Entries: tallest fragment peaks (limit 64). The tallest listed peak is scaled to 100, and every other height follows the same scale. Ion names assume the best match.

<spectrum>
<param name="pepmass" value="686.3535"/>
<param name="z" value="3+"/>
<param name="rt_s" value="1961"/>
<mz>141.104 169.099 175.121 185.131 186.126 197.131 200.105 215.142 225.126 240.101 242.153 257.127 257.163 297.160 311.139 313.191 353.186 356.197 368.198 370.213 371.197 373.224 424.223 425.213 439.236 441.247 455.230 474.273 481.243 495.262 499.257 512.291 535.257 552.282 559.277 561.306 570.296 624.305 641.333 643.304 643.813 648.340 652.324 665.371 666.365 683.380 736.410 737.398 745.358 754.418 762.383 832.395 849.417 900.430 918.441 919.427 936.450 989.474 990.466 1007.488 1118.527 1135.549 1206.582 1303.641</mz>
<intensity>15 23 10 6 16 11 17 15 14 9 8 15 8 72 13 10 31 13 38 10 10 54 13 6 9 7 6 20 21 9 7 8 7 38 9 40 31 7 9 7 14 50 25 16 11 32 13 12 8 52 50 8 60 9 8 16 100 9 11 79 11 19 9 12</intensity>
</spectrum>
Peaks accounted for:
| m/z | ion |
|---|---|
| 141.104 | int AP-28 |
| 169.099 | int AP |
| 175.121 | y1 |
| 185.131 | int AL |
| 200.105 | int QA |
| 215.142 | a2 |
| 225.126 | b2-18 |
| 242.153 | int LQ |
| 257.127 | int QQ |
| 297.160 | int PAQ |
| 313.191 | int QAL |
| 353.186 | b3-18 |
| 356.197 | y3-17 |
| 368.198 | int APAQ |
| 370.213 | int LQQ |
| 371.197 | b3 |
| 373.224 | y3 |
| 425.213 | y8(2+) |
| 455.230 | int PAQAS |
| 474.273 | y4 |
| 481.243 | b4-18 |
| 499.257 | b4 |
| 552.282 | b5-18 |
| 559.277 | y11-18(2+) |
| 561.306 | y5 |
| 570.296 | b5 |
| 643.813 | y13-17(2+) |
| 648.340 | y6 |
| 652.324 | y13(2+) |
| 665.371 | b6-18 |
| 683.380 | b6 |
| 736.410 | b7-18 |
| 737.398 | b7-17 |
| 745.358 | y7-17 |
| 754.418 | b7 |
| 762.383 | y7 |
| 832.395 | y8-17 |
| 849.417 | y8 |
| 918.441 | y9-18 |
| 919.427 | y9-17 |
| 936.450 | y9 |
| 989.474 | y10-18 |
| 990.466 | y10-17 |
| 1007.488 | y10 |
| 1118.527 | y11-17 |
| 1135.549 | y11 |
| 1206.582 | y12 |
| 1303.641 | y13 |
Rank 1: Q(deam)LQQALAPAQASSNSSTPTR (prob. 0.55); or QLQQ(deam)ALAPAQASSNSSTPTR (prob. 0.20); or QLQ(deam)QALAPAQASSNSSTPTR (prob. 0.20)
Too few site-determining ions to place the modification firmly.
From protein: Golgin subfamily A member 4 (GOLGA4, Q13439)
Position in protein: 15-34

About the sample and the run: The sample material stems from Homo sapiens. The data were collected using HCD fragmentation.